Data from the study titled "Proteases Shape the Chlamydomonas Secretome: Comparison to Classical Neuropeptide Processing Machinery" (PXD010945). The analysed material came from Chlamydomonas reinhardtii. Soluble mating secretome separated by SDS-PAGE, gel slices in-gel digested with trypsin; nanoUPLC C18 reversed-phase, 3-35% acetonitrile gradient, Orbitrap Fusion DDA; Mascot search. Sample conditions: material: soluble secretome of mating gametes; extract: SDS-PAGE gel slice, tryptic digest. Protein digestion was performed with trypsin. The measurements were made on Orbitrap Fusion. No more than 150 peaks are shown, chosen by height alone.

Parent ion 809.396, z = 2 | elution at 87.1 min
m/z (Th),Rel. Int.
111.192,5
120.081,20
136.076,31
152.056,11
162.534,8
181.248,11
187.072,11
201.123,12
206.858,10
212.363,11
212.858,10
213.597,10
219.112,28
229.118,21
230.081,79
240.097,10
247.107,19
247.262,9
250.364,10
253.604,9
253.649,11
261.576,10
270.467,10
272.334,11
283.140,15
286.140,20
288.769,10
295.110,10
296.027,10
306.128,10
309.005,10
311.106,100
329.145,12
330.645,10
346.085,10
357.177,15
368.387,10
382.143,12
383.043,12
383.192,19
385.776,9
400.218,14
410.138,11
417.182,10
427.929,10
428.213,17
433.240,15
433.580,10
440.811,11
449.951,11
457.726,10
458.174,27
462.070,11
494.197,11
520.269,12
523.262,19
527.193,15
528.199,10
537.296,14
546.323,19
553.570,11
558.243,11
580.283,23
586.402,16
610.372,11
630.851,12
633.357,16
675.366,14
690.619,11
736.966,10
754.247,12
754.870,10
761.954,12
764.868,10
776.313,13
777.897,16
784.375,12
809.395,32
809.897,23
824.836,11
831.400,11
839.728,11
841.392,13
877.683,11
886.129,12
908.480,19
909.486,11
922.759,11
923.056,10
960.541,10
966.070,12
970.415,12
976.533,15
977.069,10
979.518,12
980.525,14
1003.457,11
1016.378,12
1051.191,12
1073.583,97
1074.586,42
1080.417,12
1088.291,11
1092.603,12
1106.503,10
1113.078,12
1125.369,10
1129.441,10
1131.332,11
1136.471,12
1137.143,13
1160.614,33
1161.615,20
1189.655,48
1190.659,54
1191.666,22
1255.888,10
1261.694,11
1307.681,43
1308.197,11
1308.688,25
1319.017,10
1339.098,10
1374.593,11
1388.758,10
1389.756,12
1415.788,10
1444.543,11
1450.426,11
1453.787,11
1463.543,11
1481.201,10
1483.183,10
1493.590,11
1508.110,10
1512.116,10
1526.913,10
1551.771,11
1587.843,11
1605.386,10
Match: YM[+15.9949]FSPSTLELTQGK
Reliability: 0.99
Other candidates: nothing close
Modified residues: oxidation on M2
Calculated monoisotopic mass: 1616.7756 Da
Bond coverage: 7 of 13
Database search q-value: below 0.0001
Protein's organism: Chlamydomonas reinhardtii
Precursor neutral mass: 1616.777 Da
Labelled peaks: 433.24 is y4 | 546.32 is y5 +L | 675.37 is y6 +E | 976.53 is y9 +STL | 1073.58 is y10 +P | 537.30 is y10(2+) | 1160.61 is y11 +S | 1307.68 is y12 +F | 311.11 is b2 +YM[+15.9949] | 458.17 is b3 +F | 247.11 is b2-CH4SO | 527.19 is b4-H2O | 809.40 is precursor(2+) | 286.14 is int PST | 382.14 is int M[+15.9949]FS | 400.22 is int LTQG | 120.08 is imm. F | 136.08 is imm. Y | 528.20 is b4-H2O M+1 | 809.90 is precursor(2+) M+1 | 1074.59 is y10 M+1 | 1161.62 is y11 M+1 | 1308.69 is y12 M+1